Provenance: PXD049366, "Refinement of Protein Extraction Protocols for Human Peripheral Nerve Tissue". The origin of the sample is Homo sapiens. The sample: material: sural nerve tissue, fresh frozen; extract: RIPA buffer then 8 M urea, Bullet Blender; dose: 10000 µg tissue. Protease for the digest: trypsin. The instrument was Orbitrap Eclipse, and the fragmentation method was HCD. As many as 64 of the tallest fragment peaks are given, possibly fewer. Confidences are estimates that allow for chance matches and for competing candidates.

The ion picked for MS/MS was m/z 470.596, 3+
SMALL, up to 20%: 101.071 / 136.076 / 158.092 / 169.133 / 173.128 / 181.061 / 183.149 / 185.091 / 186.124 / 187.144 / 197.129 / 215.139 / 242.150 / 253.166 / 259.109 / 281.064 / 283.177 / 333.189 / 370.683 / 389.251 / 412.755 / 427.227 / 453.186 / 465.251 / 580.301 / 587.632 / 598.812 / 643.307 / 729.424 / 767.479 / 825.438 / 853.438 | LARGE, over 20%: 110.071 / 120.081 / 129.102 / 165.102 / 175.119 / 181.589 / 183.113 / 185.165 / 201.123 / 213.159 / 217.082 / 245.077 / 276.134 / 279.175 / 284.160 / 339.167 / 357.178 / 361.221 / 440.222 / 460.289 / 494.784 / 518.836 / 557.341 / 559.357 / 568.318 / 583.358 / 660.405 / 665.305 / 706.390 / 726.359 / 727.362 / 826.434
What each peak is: y1 175.119; y3 361.221; y4 460.289; y5 557.341; y5++ 279.175; y7 767.479; y9++ 518.836; y10++ 583.358; b2 245.077; b5 643.307; b6++ 370.683; b7 853.438; b7++ 427.227; y1-NH3 158.092; a2 217.082; int. PVS 284.160
Possible sequences:
1. DEELRPLPVSVR, high, 99%
Modified residues: none | Elemental formula: C61H104N18O20 | Bonds covered: 8 of 11 | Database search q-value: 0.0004 | Precursor neutral mass: 1408.766 Da | Stretches of unproven order: D1-E2, L4-R5, S10-V11